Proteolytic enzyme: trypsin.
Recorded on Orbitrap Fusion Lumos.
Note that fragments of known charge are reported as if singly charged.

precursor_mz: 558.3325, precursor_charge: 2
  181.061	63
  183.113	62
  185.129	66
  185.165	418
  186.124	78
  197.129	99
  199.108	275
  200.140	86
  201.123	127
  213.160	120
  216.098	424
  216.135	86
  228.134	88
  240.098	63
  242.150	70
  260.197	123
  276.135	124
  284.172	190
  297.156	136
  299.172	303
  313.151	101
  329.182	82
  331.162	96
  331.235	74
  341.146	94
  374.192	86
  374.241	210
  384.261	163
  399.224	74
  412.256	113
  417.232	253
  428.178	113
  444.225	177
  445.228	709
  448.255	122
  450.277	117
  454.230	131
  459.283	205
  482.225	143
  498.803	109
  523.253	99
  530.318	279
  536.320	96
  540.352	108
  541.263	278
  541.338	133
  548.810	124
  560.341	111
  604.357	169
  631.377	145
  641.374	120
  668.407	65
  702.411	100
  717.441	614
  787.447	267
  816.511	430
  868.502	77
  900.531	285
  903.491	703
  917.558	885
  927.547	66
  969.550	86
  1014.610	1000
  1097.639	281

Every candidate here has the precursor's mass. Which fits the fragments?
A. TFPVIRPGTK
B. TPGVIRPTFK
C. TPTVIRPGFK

Answer C: TPTVIRPGFK.

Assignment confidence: 0.99
Assignments:
| m/z | ion |
|---|---|
| 448.26 | y4 |
| 604.36 | y5 |
| 717.44 | y6 |
| 816.51 | y7 |
| 917.56 | y8 |
| 459.28 | y8++ |
| 1014.61 | y9 |
| 199.11 | b2 |
| 399.22 | b4 |
| 668.41 | b6 |
| 969.55 | b9 |
| 900.53 | y8-NH3 |
| 450.28 | y8-H2O++ |
| 498.80 | y9-H2O++ |